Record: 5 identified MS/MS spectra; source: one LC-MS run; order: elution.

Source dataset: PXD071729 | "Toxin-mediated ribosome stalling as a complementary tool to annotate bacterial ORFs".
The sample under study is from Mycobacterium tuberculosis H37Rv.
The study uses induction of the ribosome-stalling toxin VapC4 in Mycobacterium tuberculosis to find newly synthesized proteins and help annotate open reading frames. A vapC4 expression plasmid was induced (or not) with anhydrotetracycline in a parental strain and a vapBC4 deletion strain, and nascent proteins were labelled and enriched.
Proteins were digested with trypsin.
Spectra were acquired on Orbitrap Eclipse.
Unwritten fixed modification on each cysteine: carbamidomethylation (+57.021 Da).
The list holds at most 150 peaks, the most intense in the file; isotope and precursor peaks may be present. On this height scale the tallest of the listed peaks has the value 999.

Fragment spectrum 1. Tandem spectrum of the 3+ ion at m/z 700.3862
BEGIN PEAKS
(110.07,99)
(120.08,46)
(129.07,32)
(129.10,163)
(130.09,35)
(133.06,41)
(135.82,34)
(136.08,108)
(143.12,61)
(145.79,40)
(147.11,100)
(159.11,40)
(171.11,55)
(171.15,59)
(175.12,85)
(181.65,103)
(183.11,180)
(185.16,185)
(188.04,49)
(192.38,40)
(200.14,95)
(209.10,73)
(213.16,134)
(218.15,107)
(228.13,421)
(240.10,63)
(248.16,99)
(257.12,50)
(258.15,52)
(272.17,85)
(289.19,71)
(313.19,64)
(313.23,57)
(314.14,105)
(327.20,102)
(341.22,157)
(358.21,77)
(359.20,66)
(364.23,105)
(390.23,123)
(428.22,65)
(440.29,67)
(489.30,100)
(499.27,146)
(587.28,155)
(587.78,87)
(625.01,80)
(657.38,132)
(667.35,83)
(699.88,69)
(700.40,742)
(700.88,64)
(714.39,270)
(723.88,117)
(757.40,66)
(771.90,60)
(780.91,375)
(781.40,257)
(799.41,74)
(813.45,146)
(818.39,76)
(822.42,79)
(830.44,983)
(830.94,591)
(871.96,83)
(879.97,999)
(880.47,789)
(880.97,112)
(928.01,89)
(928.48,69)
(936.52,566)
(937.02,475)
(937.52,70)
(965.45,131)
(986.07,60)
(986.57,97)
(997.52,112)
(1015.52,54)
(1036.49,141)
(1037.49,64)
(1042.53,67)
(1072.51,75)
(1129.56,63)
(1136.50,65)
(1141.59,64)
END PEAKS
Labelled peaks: 129.07 -> b2, 129.10 -> y1-H2O, 130.09 -> y1-NH3, 143.12 -> int(AV-CO), 147.11 -> y1, 171.11 -> int(AV), 185.16 -> int(VI-CO), 200.14 -> a3, 213.16 -> int(VI), 218.15 -> y2, 228.13 -> b3, 258.15 -> int(LSG), 289.19 -> y3, 313.19 -> int(VVN), 313.23 -> a4, 327.20 -> int(VNL), 341.22 -> b4, 390.23 -> y4, 440.29 -> b5, 667.35 -> y13(2+), 723.88 -> y14(2+), 771.90 -> y15-H2O(2+), 780.91 -> y15(2+), 781.40 -> y15(2+) 13C, 830.44 -> y16(2+), 830.94 -> y16(2+) 13C, 879.97 -> y17(2+), 880.47 -> y17(2+) 13C, 880.97 -> y17(2+) 13C2, 928.01 -> y18-NH3(2+), 936.52 -> y18(2+), 937.02 -> y18(2+) 13C, 937.52 -> y18(2+) 13C2
Candidates, best first:
1. GAVIVVNLSGRGDKDVETAAK 0.99

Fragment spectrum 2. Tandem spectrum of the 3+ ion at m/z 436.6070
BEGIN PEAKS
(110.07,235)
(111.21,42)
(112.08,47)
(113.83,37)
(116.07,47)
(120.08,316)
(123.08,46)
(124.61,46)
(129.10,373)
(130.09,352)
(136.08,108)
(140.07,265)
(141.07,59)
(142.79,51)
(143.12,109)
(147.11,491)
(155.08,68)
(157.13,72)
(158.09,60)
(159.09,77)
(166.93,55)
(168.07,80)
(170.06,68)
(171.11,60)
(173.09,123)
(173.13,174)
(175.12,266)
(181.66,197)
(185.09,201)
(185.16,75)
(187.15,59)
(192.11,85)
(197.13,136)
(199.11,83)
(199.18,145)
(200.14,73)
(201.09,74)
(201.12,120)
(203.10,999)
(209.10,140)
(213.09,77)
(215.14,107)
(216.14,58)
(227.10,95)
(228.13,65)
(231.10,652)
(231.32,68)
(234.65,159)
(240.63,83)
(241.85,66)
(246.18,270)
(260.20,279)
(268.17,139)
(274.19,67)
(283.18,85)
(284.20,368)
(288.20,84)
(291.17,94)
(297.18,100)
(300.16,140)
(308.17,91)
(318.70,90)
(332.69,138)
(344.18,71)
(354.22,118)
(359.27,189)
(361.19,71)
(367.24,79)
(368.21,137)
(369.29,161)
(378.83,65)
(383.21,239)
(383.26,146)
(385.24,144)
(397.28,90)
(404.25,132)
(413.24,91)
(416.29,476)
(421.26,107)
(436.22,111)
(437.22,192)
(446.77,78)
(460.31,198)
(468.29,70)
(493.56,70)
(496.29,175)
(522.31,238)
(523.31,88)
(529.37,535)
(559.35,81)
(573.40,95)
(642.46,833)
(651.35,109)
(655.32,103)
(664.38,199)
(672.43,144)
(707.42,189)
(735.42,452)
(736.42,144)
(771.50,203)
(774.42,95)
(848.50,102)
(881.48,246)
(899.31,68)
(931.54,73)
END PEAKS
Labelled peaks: 129.10 -> y1-H2O, 130.09 -> y1-NH3, 147.11 -> y1, 192.11 -> b3(2+), 199.11 -> a2, 227.10 -> b2, 260.20 -> y2, 297.18 -> b5(2+), 332.69 -> b6(2+), 359.27 -> y3, 368.21 -> b7(2+), 383.21 -> b3, 385.24 -> int(AITV), 460.31 -> y4, 468.29 -> a4, 496.29 -> b4, 573.40 -> y5, 664.38 -> b6, 707.42 -> a7, 735.42 -> b7, 736.42 -> b7 13C, 848.50 -> b8, 931.54 -> b9-H2O
Candidates, best first:
1. PERLPAAITVLK 0.99
Further peaks fit a co-eluting peptide: TEILGLVK [z=2] - 231.10 -> b2, 246.18 -> y2, 344.18 -> b3, 416.29 -> y4, 529.37 -> y5, 642.46 -> y6, 771.50 -> y7

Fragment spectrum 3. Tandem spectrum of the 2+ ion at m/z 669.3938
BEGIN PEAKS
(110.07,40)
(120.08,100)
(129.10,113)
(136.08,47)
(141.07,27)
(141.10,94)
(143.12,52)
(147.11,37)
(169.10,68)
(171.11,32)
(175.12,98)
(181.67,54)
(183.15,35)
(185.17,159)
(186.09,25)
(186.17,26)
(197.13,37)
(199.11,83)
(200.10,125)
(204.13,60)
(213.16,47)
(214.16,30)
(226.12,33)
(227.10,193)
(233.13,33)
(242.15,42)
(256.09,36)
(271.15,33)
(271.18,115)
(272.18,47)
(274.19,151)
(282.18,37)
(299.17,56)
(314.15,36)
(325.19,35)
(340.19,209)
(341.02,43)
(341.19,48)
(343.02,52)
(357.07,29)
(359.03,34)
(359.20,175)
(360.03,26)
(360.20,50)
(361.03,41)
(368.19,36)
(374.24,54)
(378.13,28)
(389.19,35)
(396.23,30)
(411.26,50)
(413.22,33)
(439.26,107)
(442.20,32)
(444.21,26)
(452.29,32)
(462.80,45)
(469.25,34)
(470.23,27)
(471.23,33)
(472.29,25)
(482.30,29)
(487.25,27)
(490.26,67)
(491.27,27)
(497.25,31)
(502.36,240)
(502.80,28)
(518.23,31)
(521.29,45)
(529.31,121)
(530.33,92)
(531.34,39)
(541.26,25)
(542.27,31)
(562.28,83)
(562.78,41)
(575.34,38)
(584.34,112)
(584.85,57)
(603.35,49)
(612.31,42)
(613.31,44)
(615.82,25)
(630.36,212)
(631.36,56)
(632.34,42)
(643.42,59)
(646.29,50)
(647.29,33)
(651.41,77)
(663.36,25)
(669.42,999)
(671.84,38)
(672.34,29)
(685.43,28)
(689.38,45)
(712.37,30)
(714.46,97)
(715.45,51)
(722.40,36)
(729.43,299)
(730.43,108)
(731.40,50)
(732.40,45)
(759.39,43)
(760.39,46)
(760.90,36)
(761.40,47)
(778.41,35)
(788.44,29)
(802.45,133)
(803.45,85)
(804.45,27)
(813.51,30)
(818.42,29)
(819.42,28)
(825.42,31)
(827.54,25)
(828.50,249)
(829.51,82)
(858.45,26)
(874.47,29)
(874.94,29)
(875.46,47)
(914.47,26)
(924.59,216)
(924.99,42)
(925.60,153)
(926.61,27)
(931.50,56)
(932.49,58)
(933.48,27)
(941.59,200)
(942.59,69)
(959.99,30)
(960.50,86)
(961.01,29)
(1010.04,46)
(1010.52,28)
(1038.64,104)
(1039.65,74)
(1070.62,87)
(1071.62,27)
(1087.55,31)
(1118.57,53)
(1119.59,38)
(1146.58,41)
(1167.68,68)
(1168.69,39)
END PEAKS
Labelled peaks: 143.12 -> a2, 171.11 -> b2, 175.12 -> y1, 272.18 -> y2, 340.19 -> int(LPE), 341.19 -> int(LPE) 13C, 359.20 -> y3, 360.20 -> y3 13C, 439.26 -> int(PELV), 472.29 -> y4, 529.31 -> y5, 575.34 -> y11-H2O(2+), 584.34 -> y11(2+), 584.85 -> y11(2+) 13C, 630.36 -> y6, 631.36 -> y6 13C, 729.43 -> y7, 730.43 -> y7 13C, 828.50 -> y8, 829.51 -> y8 13C, 941.59 -> y9, 942.59 -> y9 13C, 1070.62 -> y10, 1071.62 -> y10 13C, 1167.68 -> y11, 1168.69 -> y11 13C
Candidates, best first:
1. GLPELVVTGLSPR 0.99
Further peaks fit a co-eluting peptide: HNVAVVSVIGNNGIWGLEK [z=3] - 147.11 -> y1, 521.29 -> b5, 632.34 -> y5, 802.45 -> y7, 1087.55 -> y10

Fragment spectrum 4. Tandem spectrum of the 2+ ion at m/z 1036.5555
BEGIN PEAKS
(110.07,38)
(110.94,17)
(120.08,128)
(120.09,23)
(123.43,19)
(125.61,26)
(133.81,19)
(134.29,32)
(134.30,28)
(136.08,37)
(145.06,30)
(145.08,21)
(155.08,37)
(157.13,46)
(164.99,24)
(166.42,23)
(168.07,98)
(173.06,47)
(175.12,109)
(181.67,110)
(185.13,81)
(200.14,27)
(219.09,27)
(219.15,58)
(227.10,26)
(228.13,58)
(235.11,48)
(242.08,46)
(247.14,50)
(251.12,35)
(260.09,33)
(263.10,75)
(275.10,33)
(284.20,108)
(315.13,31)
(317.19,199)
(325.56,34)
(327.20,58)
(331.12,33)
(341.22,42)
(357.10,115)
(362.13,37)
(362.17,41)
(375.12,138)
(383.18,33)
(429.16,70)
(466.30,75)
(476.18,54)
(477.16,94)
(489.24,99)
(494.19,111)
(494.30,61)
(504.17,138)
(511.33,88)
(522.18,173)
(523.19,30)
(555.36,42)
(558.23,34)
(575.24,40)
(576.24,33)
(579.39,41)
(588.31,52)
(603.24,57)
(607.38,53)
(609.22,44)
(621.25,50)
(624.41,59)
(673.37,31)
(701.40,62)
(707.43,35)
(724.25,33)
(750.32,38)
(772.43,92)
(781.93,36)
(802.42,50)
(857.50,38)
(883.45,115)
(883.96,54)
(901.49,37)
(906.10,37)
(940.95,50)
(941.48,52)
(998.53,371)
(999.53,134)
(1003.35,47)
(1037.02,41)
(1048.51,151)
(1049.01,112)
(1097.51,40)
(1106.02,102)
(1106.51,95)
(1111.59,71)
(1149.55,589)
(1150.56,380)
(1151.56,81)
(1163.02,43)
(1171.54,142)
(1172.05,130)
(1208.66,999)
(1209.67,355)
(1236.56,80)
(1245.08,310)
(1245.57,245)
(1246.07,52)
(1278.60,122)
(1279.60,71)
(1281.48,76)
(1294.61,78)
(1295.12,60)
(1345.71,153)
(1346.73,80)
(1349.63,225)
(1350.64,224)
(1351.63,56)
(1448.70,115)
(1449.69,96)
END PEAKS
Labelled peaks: 120.08 -> imm(F), 157.13 -> a2, 175.12 -> y1, 185.13 -> b2, 284.20 -> b3, 327.20 -> int(VLN), 341.22 -> int(LNL), 494.30 -> b5-NH3, 511.33 -> b5, 607.38 -> b6-NH3, 624.41 -> b6, 1149.55 -> y11, 1150.56 -> y11 13C, 1151.56 -> y11 13C2, 1278.60 -> y12, 1279.60 -> y12 13C, 1349.63 -> y13, 1350.64 -> y13 13C, 1351.63 -> y13 13C2, 1448.70 -> y14, 1449.69 -> y14 13C
Candidates, best first:
1. ALVLNLVAEPGETAGFSVER 0.90
Further peaks fit a co-eluting peptide: DGSDFVFMDSQDYEQHPLPEALVGDAAR [z=3] - 173.06 -> b2, 260.09 -> b3, 317.19 -> y3, 375.12 -> b4, 489.24 -> y5, 522.18 -> b5, 588.31 -> y6, 621.25 -> b6, 772.43 -> y8, 998.53 -> y10, 1208.66 -> y12

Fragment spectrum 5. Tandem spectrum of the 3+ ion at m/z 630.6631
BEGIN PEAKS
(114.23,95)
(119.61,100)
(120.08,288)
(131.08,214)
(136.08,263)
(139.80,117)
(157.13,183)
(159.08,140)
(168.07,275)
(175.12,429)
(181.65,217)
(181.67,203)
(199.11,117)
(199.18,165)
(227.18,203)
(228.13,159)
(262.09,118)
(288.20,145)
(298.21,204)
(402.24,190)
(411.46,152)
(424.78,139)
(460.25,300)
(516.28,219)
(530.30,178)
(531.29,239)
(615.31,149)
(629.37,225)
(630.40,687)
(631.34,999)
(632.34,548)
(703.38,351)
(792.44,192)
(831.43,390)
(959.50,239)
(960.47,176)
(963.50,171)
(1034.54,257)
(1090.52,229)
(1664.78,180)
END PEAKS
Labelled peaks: 131.08 -> a2, 159.08 -> b2, 175.12 -> y1, 460.25 -> b5, 531.29 -> y5, 615.31 -> y6-NH3, 703.38 -> y7, 831.43 -> y8, 959.50 -> y9, 1090.52 -> y10
Candidates, best first:
1. SASTLLNLMQQATAVADR 0.90